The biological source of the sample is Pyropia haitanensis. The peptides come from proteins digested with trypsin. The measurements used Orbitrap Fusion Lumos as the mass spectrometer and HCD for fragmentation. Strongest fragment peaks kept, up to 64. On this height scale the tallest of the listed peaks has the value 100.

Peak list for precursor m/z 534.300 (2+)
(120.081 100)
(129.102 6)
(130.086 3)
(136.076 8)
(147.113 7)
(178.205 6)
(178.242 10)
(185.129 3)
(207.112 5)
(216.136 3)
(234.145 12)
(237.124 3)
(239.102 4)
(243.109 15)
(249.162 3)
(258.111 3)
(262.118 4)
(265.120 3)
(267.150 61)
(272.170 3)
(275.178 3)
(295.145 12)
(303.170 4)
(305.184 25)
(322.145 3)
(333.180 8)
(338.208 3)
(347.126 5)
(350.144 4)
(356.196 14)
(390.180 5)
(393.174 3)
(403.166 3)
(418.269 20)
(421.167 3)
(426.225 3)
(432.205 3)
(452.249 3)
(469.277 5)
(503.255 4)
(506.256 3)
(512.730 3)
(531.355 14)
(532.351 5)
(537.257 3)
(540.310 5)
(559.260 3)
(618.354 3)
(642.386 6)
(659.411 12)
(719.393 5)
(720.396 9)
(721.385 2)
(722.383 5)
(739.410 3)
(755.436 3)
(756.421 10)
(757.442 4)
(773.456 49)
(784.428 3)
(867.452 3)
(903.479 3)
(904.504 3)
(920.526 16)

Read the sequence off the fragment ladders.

The precursor sits at m/z 534.300 with charge 2+, so the neutral mass is 1066.585 Da.

y ladder as read from the C-terminus, with water plus a proton (19.018) as the base:
y1 147.113: +128.095 = K
y2 234.145: +87.032 = S
y3 305.184: +71.039 = A
y4 418.269: +113.085 = L/I
y5 531.355: +113.086 = L/I
y6 659.411: +128.056 = Q
y7 773.456: +114.045 = N
y8 920.526: +147.070 = F
Intact peptide (MH+) less the final y ion: 147.07 = F

FFNQILASK, calculated mass 1066.581 Da, is the peptide that was matched. Caveat: nothing in these steps tells L from I.

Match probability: 0.99
Peak annotations:
147.113  y1
234.145  y2
305.184  y3
418.269  y4
531.355  y5
659.411  y6
773.456  y7
920.526  y8
295.145  b2
129.102  y1-H2O
130.086  y1-NH3
216.136  y2-H2O
642.386  y6-NH3
452.249  y8-NH3++
903.479  b8-H2O
267.150  a2
185.129  internal LA
243.109  internal NQ
262.118  internal FN
356.196  internal NQI
390.180  internal FNQ
469.277  internal NQIL
120.081  Imm-F